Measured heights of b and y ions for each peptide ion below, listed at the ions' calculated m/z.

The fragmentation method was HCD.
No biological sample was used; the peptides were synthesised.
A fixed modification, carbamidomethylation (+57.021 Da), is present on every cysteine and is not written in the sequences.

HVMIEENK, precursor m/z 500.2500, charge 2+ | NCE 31
    147.113 <178> <y1>
    237.135 <1000> <b2>
    261.156 <469> <y2>
    368.175 <230> <b3>
    390.198 <113> <y3>
    481.259 <183> <b4>
    519.241 <157> <y4>
    610.302 <200> <b5>
    632.325 <143> <y5>
    739.344 <226> <b6>
    763.365 <901> <y6>
    853.387 <67> <b7>
    862.434 <429> <y7>

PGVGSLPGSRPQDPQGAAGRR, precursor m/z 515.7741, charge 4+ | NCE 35
    130.085 <99> <y3^3+>
    155.081 <427> <b2>
    175.119 <224> <y1>
    254.150 <69> <b3>
    294.172 <14> <y6^2+>
    311.171 <38> <b4>
    358.202 <16> <y7^2+>
    406.728 <1000> <y8^2+>
    517.270 <260> <y15^3+>
    554.964 <34> <y16^3+>
    576.797 <44> <y11^2+>
    587.337 <53> <y6>
    602.982 <170> <y18^3+>
    624.820 <61> <b13^2+>
    636.005 <52> <y19^3+>
    655.012 <68> <y20^3+>
    698.364 <23> <y13^2+>
    726.874 <49> <y14^2+>
    775.401 <311> <y15^2+>
    812.449 <117> <y8>
    903.970 <49> <y18^2+>

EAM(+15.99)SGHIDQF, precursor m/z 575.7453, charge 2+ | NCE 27
    166.086 <1000> <y1>
    201.087 <176> <b2>
    294.145 <181> <y2>
    348.122 <131> <b3>
    409.172 <44> <y3>
    475.705 <135> <y8^2+>
    511.224 <83> <y9^2+>
    522.256 <21> <y4>
    629.235 <87> <b6>
    659.315 <55> <y5>
    716.336 <179> <y6>
    742.319 <83> <b7>
    803.368 <553> <y7>
    857.346 <309> <b8>
    950.404 <351> <y8>
    985.404 <300> <b9>
    1021.441 <31> <y9>

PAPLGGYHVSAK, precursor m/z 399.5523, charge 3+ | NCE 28
    147.113 <85> <y1>
    169.097 <534> <b2>
    218.150 <50> <y2>
    266.150 <12> <b3>
    271.158 <57> <y5^2+>
    305.182 <135> <y3>
    352.690 <17> <y6^2+>
    379.234 <7> <b4>
    381.201 <29> <y7^2+>
    397.203 <59> <b8^2+>
    404.250 <115> <y4>
    409.711 <205> <y8^2+>
    436.255 <8> <b5>
    446.737 <10> <b9^2+>
    466.253 <221> <y9^2+>
    490.253 <19> <b10^2+>
    493.277 <22> <b6>
    514.780 <1000> <y10^2+>
    525.772 <6> <b11^2+>
    541.309 <86> <y5>
    550.298 <150> <y11^2+>
    656.340 <17> <b7>
    704.373 <22> <y6>
    761.394 <46> <y7>
    793.399 <10> <b8>
    818.416 <465> <y8>
    931.500 <192> <y9>
    1028.552 <5> <y10>

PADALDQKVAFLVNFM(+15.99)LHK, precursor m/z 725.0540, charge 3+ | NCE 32
    147.113 <556> <y1>
    169.097 <655> <b2>
    284.124 <1000> <b3>
    355.161 <1000> <b4>
    397.256 <212> <y3>
    403.205 <194> <y6^2+>
    468.245 <341> <b5>
    469.751 <237> <b9^2+>
    505.269 <203> <b10^2+>
    509.281 <147> <y8^2+>
    578.803 <144> <b11^2+>
    583.272 <561> <b6>
    635.346 <134> <b12^2+>
    691.360 <282> <y5>
    711.331 <383> <b7>
    731.916 <125> <y12^2+>
    805.403 <620> <y6>
    839.426 <348> <b8>
    904.471 <730> <y7>
    938.494 <214> <b9>
    1003.032 <392> <y17^2+>
    1009.531 <219> <b10>
    1017.555 <405> <y8>
    1038.551 <280> <y18^2+>
    1156.600 <205> <b11>
    1164.623 <390> <y9>
    1235.661 <418> <y10>
    1269.684 <161> <b12>

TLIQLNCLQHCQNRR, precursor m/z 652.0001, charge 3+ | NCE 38
    175.119 <673> <y1>
    215.139 <1000> <b2>
    328.223 <94> <b3>
    556.281 <163> <y8^2+>
    636.296 <151> <y9^2+>
    693.317 <695> <y10^2+>
    733.352 <99> <y5>
    749.859 <666> <y11^2+>
    813.889 <950> <y12^2+>
    870.431 <878> <y13^2+>
    926.973 <109> <y14^2+>

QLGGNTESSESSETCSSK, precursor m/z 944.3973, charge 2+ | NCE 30
    321.177 <128> <y3>
    356.193 <430> <b4>
    481.208 <144> <y4>
    582.255 <424> <y5>
    711.298 <224> <y6>
    798.330 <354> <y7>
    885.362 <471> <y8>
    1014.404 <385> <y9>
    1101.436 <703> <y10>
    1188.469 <490> <y11>
    1317.511 <338> <y12>
    1532.602 <1000> <y14>

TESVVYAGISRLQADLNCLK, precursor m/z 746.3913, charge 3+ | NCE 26
    147.113 <18> <y1>
    231.098 <364> <b2>
    260.197 <7> <y2>
    318.130 <154> <b3>
    417.198 <125> <b4>
    420.228 <15> <y3>
    481.242 <5> <y8^2+>
    516.266 <81> <b5>
    534.270 <16> <y4>
    582.306 <17> <b11^2+>
    615.835 <39> <y10^2+>
    647.354 <68> <y5>
    659.351 <88> <y11^2+>
    679.330 <16> <b6>
    715.893 <56> <y12^2+>
    738.396 <13> <b14^2+>
    744.404 <463> <y13^2+>
    750.367 <19> <b7>
    762.381 <21> <y6>
    779.922 <438> <y14^2+>
    807.388 <6> <b8>
    833.419 <36> <y7>
    861.454 <1000> <y15^2+>
    910.988 <771> <y16^2+>
    960.522 <137> <y17^2+>
    1004.038 <784> <y18^2+>
    1068.560 <17> <y19^2+>
    1074.561 <12> <y9>